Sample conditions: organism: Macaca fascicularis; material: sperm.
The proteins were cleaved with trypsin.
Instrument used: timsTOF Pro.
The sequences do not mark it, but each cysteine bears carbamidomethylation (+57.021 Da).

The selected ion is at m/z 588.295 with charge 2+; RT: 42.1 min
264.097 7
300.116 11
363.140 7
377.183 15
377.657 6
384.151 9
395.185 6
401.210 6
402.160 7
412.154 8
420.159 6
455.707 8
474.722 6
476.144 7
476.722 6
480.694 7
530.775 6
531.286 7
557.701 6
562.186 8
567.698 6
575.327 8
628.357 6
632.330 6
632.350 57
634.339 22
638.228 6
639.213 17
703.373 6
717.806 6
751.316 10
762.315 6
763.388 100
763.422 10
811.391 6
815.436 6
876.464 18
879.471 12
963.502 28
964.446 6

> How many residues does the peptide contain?
Peptide length = 11 residues.

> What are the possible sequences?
{"DPSIMGGMIVR": "99%"}

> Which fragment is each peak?
763.388: y7+, 632.350: y6+, 963.502: y9+, 876.464: y8+, 300.116: b3+, 575.327: y5+, 395.185: b4-H2O+, 530.775: y10++

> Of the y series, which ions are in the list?
y5, y6, y7, y8, y9 and y10.

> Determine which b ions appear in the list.
b3.

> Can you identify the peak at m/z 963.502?
Peak at m/z 963.502, assigned y9+: the last 9 residues (SIMGGMIVR), charge 1+.

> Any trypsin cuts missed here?
No missed cleavages.